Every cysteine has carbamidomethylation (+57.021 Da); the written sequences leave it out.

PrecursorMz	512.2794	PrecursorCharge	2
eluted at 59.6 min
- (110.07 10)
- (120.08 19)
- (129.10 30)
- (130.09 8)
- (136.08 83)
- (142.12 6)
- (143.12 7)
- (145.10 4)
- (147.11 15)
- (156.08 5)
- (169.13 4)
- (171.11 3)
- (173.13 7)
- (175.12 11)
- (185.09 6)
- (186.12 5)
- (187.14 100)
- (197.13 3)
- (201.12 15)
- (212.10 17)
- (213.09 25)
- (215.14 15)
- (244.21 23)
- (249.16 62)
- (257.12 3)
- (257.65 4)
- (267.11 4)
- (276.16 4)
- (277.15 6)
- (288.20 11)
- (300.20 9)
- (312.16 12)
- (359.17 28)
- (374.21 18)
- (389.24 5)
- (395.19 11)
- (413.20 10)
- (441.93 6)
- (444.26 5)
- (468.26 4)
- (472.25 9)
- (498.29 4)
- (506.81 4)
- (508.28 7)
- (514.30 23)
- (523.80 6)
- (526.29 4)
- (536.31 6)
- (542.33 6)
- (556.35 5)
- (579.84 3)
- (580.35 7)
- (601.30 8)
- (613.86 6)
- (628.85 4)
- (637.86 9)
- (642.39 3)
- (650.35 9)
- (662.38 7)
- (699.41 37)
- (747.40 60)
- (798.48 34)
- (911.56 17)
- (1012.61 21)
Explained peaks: {"y1 +K": 147.11, "y2 +E": 276.16, "y3 +I": 389.24, "y4 +F": 536.31, "y5 +N": 650.35, "y6 +P": 747.40, "b2 +YI": 277.15, "b3 +P": 374.21, "y1-18": 129.10, "y1-17": 130.09, "a2": 249.16, "int(PNF)": 359.17, "int(IPNF)": 472.25, "int(PNFIE)": 601.30, "imm(F)": 120.08, "imm(Y)": 136.08}
Call: YIPNFIEK
ID confidence: near certain, 99%
Could also be: none in contention
Explained intensity: 40%
Backbone bonds with an ion: 6 of 7
Protein's organism: Entamoeba histolytica
Observed mass: 1022.544 Da
Stretches of unproven order: Y1-I2

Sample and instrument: The sample was obtained from Entamoeba histolytica HM-1:IMSS. Conditions of this sample: strain: HM-1:IMSS; material: trophozoites; genotype: HA-EhRacM overexpression; treatment: DSP crosslinking; medium: BIS medium; extract: anti-HA co-immunoprecipitation eluate. Protease used: trypsin. The spectra were recorded on Orbitrap Fusion Lumos.